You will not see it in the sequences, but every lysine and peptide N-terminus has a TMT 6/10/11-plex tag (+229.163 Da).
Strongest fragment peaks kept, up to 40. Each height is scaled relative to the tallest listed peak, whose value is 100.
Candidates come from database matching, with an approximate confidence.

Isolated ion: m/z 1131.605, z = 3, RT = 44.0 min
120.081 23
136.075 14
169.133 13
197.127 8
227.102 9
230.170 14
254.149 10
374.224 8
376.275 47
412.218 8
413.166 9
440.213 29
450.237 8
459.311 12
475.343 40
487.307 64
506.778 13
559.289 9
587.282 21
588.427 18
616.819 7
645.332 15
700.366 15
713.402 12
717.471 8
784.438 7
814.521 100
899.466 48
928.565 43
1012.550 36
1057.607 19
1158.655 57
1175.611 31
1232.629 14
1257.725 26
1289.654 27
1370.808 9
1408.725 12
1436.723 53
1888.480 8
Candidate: SGIPEADLYGGFPVGGEFLVTENPEIVK
Certainty: strong
Competing matches: -
Chemical formula: C151[13C]8H244N32[15N]2O47 | Calculated monoisotopic mass: 3391.7957 Da | Measured neutral mass: 3391.793 Da | Order not fixed by the main ion series: S1-G2, P4-E5, P13-F18
Labelled peaks:
120.081	imm F
136.075	imm Y
169.133	int. PV-CO
197.127	int. PV
227.102	int. PE
230.170	cleaved tag
254.149	int. PVG
374.224	b2
376.275	y1
413.166	int. PEAD
440.213	int. PVGGE
459.311	a3
475.343	y2
487.307	b3
587.282	int. PVGGEF
588.427	y3
713.402	b5
717.471	y4
784.438	b6
814.521	y5
899.466	b7
928.565	y6
1012.550	b8
1057.607	y7
1158.655	y8
1175.611	b9
1232.629	b10
1257.725	y9
1289.654	b11
1370.808	y10
1408.725	a12
1436.723	b12

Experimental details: Enzymatic digestion was performed using trypsin. Peptides were fragmented with HCD.